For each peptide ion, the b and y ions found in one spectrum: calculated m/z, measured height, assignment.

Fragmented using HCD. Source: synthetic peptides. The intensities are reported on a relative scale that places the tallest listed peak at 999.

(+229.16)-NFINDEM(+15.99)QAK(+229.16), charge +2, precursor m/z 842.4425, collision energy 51
peak(344.213, 999) (b1)
peak(376.276, 140) (y1)
peak(447.313, 90) (y2)
peak(491.282, 370) (b2)
peak(575.371, 20) (y3)
peak(604.366, 80) (b3)
peak(718.409, 40) (b4)
peak(833.435, 110) (b5)
peak(962.478, 20) (b6)

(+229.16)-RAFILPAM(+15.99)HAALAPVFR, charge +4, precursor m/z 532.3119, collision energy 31
peak(175.119, 80) (y1)
peak(259.658, 70) (y4(2+))
peak(322.187, 20) (y2)
peak(359.234, 10) (b4(2+))
peak(415.776, 120) (b5(2+))
peak(421.256, 50) (y3)
peak(428.248, 719) (b9(3+))
peak(451.927, 569) (b10(3+))
peak(464.303, 50) (b6(2+))
peak(475.606, 500) (b11(3+))
peak(491.285, 90) (y9(2+))
peak(499.821, 509) (b7(2+))
peak(513.301, 130) (b12(3+))
peak(518.309, 519) (y4)
peak(536.980, 60) (b13(3+))
peak(564.803, 20) (y10(2+))
peak(569.331, 10) (b14(3+))
peak(573.339, 889) (b8(2+))
peak(589.346, 350) (y5)
peak(641.868, 90) (b9(2+))
peak(648.848, 40) (y12(2+))
peak(677.387, 30) (b10(2+))
peak(702.430, 470) (y6)
peak(705.390, 20) (y13(2+))
peak(712.905, 40) (b11(2+))
peak(717.461, 10) (b4)
peak(769.447, 20) (b12(2+))
peak(773.467, 999) (y7)
peak(804.966, 30) (b13(2+))
peak(830.545, 50) (b5)
peak(844.504, 380) (y8)
peak(981.563, 50) (y9)
peak(998.635, 30) (b7)
peak(1145.670, 20) (b8)

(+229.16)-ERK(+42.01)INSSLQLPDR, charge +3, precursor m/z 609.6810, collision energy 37
peak(175.119, 999) (y1)
peak(194.103, 30) (y3(2+))
peak(258.161, 80) (b2(2+))
peak(290.146, 30) (y2)
peak(343.213, 80) (b3(2+))
peak(359.213, 50) (b1)
peak(387.199, 380) (y3)
peak(399.755, 40) (b4(2+))
peak(456.777, 150) (b5(2+))
peak(500.283, 350) (y4)
peak(515.314, 220) (b2)
peak(543.809, 410) (b7(2+))
peak(600.351, 400) (b8(2+))
peak(628.341, 310) (y5)
peak(664.380, 969) (b9(2+))
peak(685.419, 20) (b3)
peak(720.922, 210) (b10(2+))
peak(734.915, 50) (y12(2+))
peak(741.425, 170) (y6)
peak(798.503, 20) (b4)
peak(826.962, 210) (b12(2+))
peak(828.457, 160) (y7)
peak(912.546, 20) (b5)
peak(915.489, 120) (y8)
peak(1029.532, 110) (y9)
peak(1086.610, 40) (b7)
peak(1142.616, 50) (y10)
peak(1199.695, 60) (b8)
peak(1312.722, 20) (y11)
peak(1327.753, 40) (b9)

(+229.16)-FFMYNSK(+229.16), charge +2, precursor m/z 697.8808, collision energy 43
peak(376.276, 290) (y1)
peak(377.239, 999) (b1)
peak(463.308, 310) (y2)
peak(524.307, 769) (b2)
peak(577.351, 270) (y3)
peak(655.348, 380) (b3)
peak(740.414, 210) (y4)
peak(818.411, 110) (b4)
peak(871.455, 110) (y5)
peak(932.454, 90) (b5)
peak(1018.523, 80) (y6)